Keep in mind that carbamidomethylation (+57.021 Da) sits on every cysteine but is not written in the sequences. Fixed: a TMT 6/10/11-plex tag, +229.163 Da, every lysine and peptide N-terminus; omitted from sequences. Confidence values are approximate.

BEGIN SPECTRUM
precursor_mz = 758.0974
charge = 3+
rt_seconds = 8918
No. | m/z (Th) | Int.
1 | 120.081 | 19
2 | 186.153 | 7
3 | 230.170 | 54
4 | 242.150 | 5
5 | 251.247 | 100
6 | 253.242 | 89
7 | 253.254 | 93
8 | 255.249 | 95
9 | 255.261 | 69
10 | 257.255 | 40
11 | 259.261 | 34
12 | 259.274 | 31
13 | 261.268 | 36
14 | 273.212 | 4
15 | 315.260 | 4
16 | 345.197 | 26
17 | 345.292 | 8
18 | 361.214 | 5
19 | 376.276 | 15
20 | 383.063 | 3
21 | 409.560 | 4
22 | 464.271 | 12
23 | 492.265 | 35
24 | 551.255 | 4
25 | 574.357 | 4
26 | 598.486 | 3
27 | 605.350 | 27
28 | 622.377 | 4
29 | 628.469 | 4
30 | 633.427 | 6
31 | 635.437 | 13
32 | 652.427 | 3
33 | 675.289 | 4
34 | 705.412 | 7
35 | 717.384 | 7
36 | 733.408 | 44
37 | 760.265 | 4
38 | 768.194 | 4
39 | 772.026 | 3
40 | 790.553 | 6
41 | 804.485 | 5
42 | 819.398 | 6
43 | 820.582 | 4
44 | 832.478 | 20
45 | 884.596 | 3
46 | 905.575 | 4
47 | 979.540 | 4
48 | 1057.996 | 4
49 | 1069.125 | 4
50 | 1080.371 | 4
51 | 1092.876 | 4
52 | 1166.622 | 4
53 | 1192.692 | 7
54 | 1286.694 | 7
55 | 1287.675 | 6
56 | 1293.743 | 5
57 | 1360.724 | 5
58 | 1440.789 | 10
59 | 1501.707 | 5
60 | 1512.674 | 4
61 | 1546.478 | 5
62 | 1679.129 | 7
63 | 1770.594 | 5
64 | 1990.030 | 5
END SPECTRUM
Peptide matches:
1) DFLQVFTESADGKK | very high
PTMs: only the fixed ones; Chemical formula: C95[13C]12H169N20[15N]3O30; Calculated monoisotopic mass: 2271.2719 Da; Explained intensity: 27%; Backbone bonds with an ion: 10 of 13; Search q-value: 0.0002
Fragment matches: 376.276: y1; 790.553: y3; 905.575: y4; 1192.692: y7; 1293.743: y8; 345.197: b1; 492.265: b2; 605.350: b3; 733.408: b4; 832.478: b5; 979.540: b6; 464.271: a2; 705.412: a4; 804.485: a5; 120.081: immonium F; 230.170: tag ion

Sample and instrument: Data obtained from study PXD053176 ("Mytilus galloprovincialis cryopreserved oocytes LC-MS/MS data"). The sample analysed here came from Mytilus galloprovincialis. Protein extraction, acetone precipitation, TCEP reduction, iodoacetamide alkylation, trypsin digestion, TMT10plex labelling, multiplexing and pre-fractionation into 8 fractions; LC-ESI-MS/MS on an LTQ Orbitrap Elite. Sample details: material: oocytes; multiplexed conditions: seawater control, DMSO 1.5 M, ethylene glycol 1.5 M, each cryoprotectant with flash freezing or monitored slow freezing; fraction: 6. Digestion protease: trypsin. The measurements were made on LTQ Orbitrap Elite.